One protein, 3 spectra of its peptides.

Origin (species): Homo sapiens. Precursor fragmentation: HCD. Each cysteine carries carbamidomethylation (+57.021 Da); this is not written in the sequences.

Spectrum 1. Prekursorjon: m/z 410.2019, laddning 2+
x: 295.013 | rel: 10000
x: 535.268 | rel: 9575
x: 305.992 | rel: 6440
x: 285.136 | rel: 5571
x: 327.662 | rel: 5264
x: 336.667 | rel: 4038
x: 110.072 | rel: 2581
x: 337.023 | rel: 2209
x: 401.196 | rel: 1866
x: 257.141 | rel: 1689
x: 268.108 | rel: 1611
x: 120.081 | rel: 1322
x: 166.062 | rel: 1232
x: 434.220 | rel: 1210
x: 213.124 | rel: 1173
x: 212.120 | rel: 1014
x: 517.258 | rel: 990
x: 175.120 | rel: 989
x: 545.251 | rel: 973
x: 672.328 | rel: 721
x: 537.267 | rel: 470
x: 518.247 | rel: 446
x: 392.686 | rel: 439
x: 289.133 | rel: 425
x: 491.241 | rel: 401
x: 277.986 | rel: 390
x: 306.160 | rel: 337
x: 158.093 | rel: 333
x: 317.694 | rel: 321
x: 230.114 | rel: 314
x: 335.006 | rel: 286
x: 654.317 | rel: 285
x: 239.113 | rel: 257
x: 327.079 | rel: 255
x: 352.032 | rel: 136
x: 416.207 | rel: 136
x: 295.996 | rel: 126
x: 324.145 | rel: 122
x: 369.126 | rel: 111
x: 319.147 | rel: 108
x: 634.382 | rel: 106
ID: FHTQMR 0.99
Peak annotations:
535.268 → y4
285.136 → b2
327.662 → y5-18(2+)
336.667 → y5(2+)
110.072 → imm. H
401.196 → precursor-18(2+)
257.141 → a2
120.081 → imm. F
434.220 → y3
517.258 → y4-18
175.120 → y1
672.328 → y5
518.247 → y4-17
289.133 → y2-17
306.160 → y2
158.093 → y1-17
230.114 → int. TQ
654.317 → y5-18
239.113 → int. HT
416.207 → y3-18

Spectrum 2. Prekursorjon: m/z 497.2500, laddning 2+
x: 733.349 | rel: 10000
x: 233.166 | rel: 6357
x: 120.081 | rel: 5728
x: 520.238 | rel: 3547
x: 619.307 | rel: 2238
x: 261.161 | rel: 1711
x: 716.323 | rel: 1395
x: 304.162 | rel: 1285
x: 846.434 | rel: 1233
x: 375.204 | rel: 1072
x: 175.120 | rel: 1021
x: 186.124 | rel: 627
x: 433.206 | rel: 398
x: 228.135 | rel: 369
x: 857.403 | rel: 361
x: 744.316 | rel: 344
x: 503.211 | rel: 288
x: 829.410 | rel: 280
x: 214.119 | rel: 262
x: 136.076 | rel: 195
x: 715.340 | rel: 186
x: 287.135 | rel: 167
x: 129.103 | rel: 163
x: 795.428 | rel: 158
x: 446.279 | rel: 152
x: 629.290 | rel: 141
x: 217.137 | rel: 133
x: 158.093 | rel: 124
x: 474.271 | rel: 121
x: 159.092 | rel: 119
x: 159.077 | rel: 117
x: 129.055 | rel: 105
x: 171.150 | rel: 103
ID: FLNVSEER 0.90
Peak annotations:
733.349 → y6
233.166 → a2
120.081 → imm. F
520.238 → y4
619.307 → y5
261.161 → b2
716.323 → y6-17
304.162 → y2
846.434 → y7
375.204 → b3
175.120 → y1
186.124 → int. NV-28
433.206 → y3
228.135 → int. LN
503.211 → y4-17
829.410 → y7-17
214.119 → int. NV
715.340 → y6-18
287.135 → y2-17
446.279 → a4
158.093 → y1-17
474.271 → b4

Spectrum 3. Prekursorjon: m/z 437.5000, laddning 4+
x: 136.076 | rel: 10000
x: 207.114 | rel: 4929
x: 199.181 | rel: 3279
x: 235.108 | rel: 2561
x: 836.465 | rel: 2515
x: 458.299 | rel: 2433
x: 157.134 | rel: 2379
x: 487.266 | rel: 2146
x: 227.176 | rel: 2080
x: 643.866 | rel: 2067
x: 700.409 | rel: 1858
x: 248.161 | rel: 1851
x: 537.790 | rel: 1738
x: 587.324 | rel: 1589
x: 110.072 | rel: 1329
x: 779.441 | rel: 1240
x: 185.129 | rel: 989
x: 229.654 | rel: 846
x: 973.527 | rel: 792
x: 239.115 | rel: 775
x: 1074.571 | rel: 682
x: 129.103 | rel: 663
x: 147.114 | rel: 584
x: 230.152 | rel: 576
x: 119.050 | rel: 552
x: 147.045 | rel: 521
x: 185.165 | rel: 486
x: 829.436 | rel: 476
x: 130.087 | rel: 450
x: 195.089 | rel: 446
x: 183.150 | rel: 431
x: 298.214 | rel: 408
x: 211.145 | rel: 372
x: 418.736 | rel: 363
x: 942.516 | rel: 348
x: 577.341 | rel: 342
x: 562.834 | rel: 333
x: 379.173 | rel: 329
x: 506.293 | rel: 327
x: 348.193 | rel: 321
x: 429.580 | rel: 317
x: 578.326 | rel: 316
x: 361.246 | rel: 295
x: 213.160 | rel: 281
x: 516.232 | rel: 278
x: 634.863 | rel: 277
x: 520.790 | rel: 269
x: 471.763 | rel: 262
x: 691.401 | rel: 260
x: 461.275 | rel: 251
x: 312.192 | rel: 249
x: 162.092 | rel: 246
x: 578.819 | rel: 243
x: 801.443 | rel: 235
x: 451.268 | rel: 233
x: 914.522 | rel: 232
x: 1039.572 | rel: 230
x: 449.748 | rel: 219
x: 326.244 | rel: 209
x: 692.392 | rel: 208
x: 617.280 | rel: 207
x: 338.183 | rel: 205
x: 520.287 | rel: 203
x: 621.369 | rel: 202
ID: YAILLVTHGPSHPITK 0.90
Peak annotations:
136.076 → imm. Y
207.114 → a2
199.181 → int. IL-28
235.108 → b2
836.465 → y8
458.299 → y4
157.134 → int. AI-28
487.266 → y9(2+)
227.176 → int. IL
643.866 → y12(2+)
700.409 → y13(2+)
248.161 → y2
537.790 → y10(2+)
587.324 → y11(2+)
110.072 → imm. H
779.441 → y7
185.129 → int. AI
229.654 → y4(2+)
973.527 → y9
239.115 → int. TH
1074.571 → y10
129.103 → y1-18
147.114 → y1
230.152 → y2-18
185.165 → int. LV-28
130.087 → y1-17
195.089 → int. HG
183.150 → int. PI-28
298.214 → int. AIL
211.145 → int. PI
418.736 → y8(2+)
379.173 → int. HGPS
348.193 → b3
429.580 → y12(3+)
578.326 → y5-17
361.246 → y3
213.160 → int. LV
634.863 → y12-18(2+)
691.401 → y13-18(2+)
461.275 → b4
312.192 → int. PIT
451.268 → int. LVTH
326.244 → int. LLV
338.183 → int. VTH

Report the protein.
Histone-lysine N-methyltransferase SMYD1 (SMYD1, Q8NB12).

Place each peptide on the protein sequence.
FHTQMR (228-233), FLNVSEER (255-262), YAILLVTHGPSHPITK (420-435).

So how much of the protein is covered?
They cover 6% of the protein, 30 of its 490 residues.